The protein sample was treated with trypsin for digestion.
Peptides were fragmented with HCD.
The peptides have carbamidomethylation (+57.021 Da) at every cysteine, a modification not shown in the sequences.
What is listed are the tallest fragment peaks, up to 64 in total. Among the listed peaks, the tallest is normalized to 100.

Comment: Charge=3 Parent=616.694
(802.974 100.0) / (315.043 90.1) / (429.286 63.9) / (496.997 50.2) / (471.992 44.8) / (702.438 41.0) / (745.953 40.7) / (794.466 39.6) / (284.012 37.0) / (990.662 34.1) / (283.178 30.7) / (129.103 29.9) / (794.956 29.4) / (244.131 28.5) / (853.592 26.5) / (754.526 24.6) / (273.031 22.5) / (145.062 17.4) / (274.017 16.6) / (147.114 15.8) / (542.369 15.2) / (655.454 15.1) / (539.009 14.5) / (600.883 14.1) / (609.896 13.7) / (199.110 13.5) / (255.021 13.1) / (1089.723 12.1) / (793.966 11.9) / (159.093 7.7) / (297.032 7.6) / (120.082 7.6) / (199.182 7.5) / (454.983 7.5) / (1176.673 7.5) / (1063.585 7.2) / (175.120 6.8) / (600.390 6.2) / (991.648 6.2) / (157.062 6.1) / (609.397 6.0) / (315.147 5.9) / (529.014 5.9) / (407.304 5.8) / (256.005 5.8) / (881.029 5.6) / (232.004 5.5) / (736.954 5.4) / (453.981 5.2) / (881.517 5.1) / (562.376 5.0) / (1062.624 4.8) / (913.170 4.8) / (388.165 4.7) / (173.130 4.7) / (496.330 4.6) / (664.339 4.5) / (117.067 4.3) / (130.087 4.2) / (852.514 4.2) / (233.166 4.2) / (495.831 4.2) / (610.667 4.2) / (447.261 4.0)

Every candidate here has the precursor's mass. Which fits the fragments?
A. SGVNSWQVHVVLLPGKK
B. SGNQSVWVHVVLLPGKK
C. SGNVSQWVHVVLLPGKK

A = SGVNSWQVHVVLLPGKK. A count of matched b and y ions gives 17 for A, 12 for B and 14 for C.

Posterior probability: 0.99
Fragment annotation:
802.974,y14²⁺
429.286,y4
702.438,y12²⁺
745.953,y13²⁺
794.466,y14-NH3²⁺
990.662,y9
283.178,int PGK
129.103,y1-H2O
244.131,b3
853.592,y8
754.526,y7
145.062,b2
147.114,y1
542.369,y5
655.454,y6
600.883,y11-NH3²⁺
1089.723,y10
793.966,y14-H2O²⁺
159.093,immonium W
609.397,y11²⁺
315.147,int WQ
881.029,y16²⁺
736.954,y13-H2O²⁺
388.165,int NSW
496.330,y9²⁺ isotope
117.067,a2
130.087,y1-NH3
852.514,y15²⁺
495.831,y9²⁺